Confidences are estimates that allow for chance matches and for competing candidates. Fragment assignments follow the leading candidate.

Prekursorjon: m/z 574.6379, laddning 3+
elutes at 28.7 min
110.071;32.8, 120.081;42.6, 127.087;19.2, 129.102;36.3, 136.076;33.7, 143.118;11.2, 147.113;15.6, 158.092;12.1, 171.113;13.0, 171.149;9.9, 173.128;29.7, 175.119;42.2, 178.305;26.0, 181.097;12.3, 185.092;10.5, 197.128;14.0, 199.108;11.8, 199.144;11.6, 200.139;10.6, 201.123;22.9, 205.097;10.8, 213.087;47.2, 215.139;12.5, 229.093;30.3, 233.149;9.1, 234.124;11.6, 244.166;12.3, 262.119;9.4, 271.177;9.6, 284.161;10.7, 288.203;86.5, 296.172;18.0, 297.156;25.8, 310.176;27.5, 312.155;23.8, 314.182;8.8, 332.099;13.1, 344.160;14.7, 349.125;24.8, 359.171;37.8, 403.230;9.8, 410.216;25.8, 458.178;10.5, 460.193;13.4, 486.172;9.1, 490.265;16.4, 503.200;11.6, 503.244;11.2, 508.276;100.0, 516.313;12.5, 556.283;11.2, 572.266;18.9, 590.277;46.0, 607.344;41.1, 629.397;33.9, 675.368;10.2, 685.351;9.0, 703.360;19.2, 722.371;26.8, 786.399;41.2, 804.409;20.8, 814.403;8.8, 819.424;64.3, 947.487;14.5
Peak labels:
147.113  y1 +K
310.176  y2 +Y
508.276  y4 +PT
607.344  y5 +V
722.371  y6 +D
819.424  y7 +P
410.216  y7++
503.244  b5
590.277  b6 +S
703.360  b7 +I
804.409  b8 +T
129.102  y1-H2O
490.265  y4-H2O
199.108  b2-NH3
572.266  b6-H2O
685.351  b7-H2O
786.399  b8-H2O
675.368  a7
312.155  internal-VPD
136.076  imm. Y
Shortlist:
1. KSSEASITVPDVPTYK (confidence 99%)
Precursor mass error: +2.1 ppm
Explained intensity: 41%
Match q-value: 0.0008
Stretches of unproven order: K1-A5, P13-T14

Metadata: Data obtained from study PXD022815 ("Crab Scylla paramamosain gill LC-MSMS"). Species of origin: Scylla paramamosain. Digested with trypsin. Fragmentation was carried out by HCD, with Orbitrap Fusion Lumos as the instrument.